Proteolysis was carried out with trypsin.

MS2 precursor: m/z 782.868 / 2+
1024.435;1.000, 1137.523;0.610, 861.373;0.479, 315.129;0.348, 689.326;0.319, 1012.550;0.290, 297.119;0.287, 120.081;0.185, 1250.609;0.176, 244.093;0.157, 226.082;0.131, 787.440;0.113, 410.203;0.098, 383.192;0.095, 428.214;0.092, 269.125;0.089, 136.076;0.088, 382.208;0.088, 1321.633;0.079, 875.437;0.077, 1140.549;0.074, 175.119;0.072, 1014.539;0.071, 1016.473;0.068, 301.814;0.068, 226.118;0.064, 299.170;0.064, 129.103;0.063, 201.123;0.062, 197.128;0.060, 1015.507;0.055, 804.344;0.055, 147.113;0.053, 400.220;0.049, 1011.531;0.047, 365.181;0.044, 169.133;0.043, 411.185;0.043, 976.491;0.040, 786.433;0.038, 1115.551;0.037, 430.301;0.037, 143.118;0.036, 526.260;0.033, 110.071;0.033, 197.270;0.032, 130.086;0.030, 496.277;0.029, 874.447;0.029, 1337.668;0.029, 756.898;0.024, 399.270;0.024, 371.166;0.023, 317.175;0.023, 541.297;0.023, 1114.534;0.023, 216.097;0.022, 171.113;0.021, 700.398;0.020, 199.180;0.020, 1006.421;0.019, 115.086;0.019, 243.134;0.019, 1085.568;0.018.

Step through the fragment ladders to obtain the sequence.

The precursor appears at m/z 782.868 with charge 2+; its neutral mass is 1563.721 Da.

y series, read from the C-terminus, starting from water plus a proton (19.018):
y1 175.119: +156.101 = R
y(n) 526.260: +351.141 = a gap that this step does not resolve
y(n) 689.326: +163.066 = Y
y(n) 804.344: +115.018 = D
y(n) 861.373: +57.029 = G
y(n) 1024.435: +163.062 = Y
y(n) 1137.523: +113.088 = L/I
y(n) 1250.609: +113.086 = L/I
y(n) 1321.633: +71.024 = A
From the last y ion up to MH+: 243.10 = perhaps D + Q, or E + N, or G + W (order unknown)

Beginning at a proton (1.007), read the b ions from the N-terminus:
b2 244.093: +243.086 = perhaps D + Q, or E + N, or G + W (order unknown)
b3 315.129: +71.036 = A
b4 428.214: +113.085 = L/I
b5 541.297: +113.083 = L/I

Sequence with mass gaps: [gap 243.086]ALLYGDY[gap 351.141]R. Read L as L or I.

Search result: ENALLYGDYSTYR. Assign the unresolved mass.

243.086: EN, 243.086 by calculation
351.141: STY, 351.143 by calculation
Peptide mass: 1563.721 Da (calculated).

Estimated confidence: confident, 99%
Interpreted peaks: 175.119 (y1), 526.260 (y4), 689.326 (y5), 804.344 (y6), 861.373 (y7), 1024.435 (y8), 1137.523 (y9), 1250.609 (y10), 1321.633 (y11), 244.093 (b2), 315.129 (b3), 428.214 (b4), 541.297 (b5), 1006.421 (y8-H2O), 226.082 (b2-H2O), 297.119 (b3-H2O), 410.203 (b4-H2O), 411.185 (b4-NH3), 216.097 (a2), 400.220 (a4), 299.170 (internal-NAL), 136.076 (imm. Y)